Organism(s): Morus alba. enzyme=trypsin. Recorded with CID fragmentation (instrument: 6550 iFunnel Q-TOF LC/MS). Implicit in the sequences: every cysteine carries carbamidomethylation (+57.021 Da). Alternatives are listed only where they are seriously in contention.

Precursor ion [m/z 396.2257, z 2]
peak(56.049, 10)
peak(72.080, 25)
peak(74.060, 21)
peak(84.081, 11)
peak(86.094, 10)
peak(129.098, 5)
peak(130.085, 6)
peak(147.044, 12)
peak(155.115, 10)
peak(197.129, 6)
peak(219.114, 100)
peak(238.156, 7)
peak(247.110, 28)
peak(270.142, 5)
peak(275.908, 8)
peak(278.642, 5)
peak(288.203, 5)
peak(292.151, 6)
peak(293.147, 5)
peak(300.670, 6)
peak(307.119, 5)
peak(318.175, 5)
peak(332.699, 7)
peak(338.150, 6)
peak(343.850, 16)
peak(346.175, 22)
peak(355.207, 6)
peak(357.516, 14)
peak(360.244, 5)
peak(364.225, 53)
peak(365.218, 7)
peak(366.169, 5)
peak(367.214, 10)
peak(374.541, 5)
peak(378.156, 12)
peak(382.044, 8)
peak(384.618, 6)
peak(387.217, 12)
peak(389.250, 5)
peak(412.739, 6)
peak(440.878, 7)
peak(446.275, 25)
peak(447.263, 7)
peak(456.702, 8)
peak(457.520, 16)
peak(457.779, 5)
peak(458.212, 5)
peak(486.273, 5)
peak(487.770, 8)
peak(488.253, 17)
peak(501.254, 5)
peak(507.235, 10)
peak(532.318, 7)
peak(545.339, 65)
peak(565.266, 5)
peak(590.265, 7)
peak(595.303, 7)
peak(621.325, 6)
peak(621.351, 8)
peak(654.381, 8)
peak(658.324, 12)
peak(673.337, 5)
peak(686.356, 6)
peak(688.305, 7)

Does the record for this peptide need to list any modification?
Yes, report oxidation on M1.

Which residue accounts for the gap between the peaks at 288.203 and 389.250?
The observed gap, 101.047, agrees with the residue mass of threonine (T), 101.048.

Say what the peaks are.
y2 288.20
y3 389.25
y4 446.28
y5 545.34
b2 247.11
b3 346.18
a2 219.11
precursor-CH4SO++ 364.23
precursor-H2O++ 387.22
immonium V 72.08
immonium T 74.06

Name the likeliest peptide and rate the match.
M[Oxidation]VVGTLR [95%]